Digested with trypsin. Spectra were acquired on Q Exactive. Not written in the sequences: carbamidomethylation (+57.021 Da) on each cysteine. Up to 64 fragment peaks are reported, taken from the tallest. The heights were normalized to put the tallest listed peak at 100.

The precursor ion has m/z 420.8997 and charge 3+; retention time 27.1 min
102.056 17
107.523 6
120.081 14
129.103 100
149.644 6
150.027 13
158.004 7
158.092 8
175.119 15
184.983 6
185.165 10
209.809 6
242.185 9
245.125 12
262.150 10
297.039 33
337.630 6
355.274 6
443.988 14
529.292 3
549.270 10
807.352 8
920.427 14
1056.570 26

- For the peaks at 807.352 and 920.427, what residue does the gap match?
  For a gap of 113.075, the match is leucine or isoleucine (L/I), with residue mass 113.084.

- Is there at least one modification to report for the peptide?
  No, none to report.

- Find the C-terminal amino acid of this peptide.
  Residue: arginine (R).

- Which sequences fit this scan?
  VLKIEEESASR - very high, 99%

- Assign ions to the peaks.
  102.056 is imm. E, 158.092 is y1-NH3, 175.119 is y1, 185.165 is a2, 245.125 is y2-NH3, 262.150 is y2, 355.274 is LKI internal, 549.270 is y5, 807.352 is y7, 920.427 is y8

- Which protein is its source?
  Trk system potassium uptake protein TrkA (HMPREF9195_02003, A0AA87NKG9, Treponema medium), residues 119 to 129.

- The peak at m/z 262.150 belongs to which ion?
  m/z 262.150: y2, the last 2 residues (SR), charge 1+.